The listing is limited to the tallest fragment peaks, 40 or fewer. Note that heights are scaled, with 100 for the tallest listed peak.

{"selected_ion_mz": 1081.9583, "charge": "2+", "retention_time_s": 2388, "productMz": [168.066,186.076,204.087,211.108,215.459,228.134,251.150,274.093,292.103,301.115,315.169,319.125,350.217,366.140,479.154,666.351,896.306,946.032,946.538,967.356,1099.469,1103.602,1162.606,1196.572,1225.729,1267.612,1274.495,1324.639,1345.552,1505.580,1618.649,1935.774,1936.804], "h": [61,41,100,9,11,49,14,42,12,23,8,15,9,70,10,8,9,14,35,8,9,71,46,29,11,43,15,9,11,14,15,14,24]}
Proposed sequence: VQSTELC[+57.0215]AGHLAGGTDSC[+57.0215]QGD (confidence 0.99)
Modified residues: carbamidomethylation on C7 and carbamidomethylation on C18
Molecular formula: C84H135N27O36S2
Calculated monoisotopic mass: 2161.9004 Da
Precursor mass error: +0.7 ppm
Intensity explained: 33%
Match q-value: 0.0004
Protein match: Plasminogen (PLG, P00747)
Protein's organism: Homo sapiens
Precursor neutral mass: 2161.902 Da
Peptide ends: one end was not made by the enzyme
Stretches of unproven order: V1-Q2, T4-E5, G9-L11, G14-S17, Q19-D21
Fragment matches: 319.125 y3; 479.154 y4; 896.306 y9; 967.356 y10; 1274.495 y13; 1345.552 y14; 1505.580 y15; 1618.649 y16; 1935.774 y19; 228.134 b2; 315.169 b3; 1196.572 b11; 1267.612 b12; 1324.639 b13; 301.115 y3-18; 211.108 b2-17

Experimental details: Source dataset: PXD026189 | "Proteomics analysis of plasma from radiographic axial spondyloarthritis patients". The origin of the sample is Homo sapiens. The sample: material: depleted plasma; time: baseline; treatment: none (pre-treatment); clinical group: axial spondyloarthritis, responder. Protein digestion was performed with trypsin. The peptides were measured on Q Exactive HF.